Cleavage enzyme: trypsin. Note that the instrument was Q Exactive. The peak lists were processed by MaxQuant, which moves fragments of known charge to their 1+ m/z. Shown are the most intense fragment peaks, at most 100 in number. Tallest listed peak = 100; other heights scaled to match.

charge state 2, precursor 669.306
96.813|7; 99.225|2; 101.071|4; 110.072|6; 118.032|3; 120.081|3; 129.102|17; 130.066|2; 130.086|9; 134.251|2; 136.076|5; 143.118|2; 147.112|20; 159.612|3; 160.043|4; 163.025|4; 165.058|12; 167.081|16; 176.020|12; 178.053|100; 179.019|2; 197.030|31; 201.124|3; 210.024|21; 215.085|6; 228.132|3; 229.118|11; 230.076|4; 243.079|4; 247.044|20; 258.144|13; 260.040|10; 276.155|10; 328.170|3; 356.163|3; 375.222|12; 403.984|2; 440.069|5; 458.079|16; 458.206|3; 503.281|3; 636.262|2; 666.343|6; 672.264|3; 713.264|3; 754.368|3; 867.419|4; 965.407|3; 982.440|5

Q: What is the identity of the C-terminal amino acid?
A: K (lysine).

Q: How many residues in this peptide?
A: Number of residues: 11.

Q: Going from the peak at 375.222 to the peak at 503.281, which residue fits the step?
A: The observed gap, 128.059, agrees with the residue mass of glutamine (Q), 128.059.

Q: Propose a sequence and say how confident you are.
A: [Gln->pyro-Glu]-QMIDNSYQVEK
Assignment confidence: confident, 99%
Alternatives: n/a

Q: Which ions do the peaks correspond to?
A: 147.11 = y1; 276.16 = y2; 375.22 = y3; 503.28 = y4; 666.34 = y5; 867.42 = y7; 982.44 = y8; 243.08 = b2; 356.16 = b3; 672.26 = b6; 129.10 = y1-18; 130.09 = y1-17; 258.14 = y2-18; 215.09 = a2; 328.17 = a3; 101.07 = immonium Q; 136.08 = immonium Y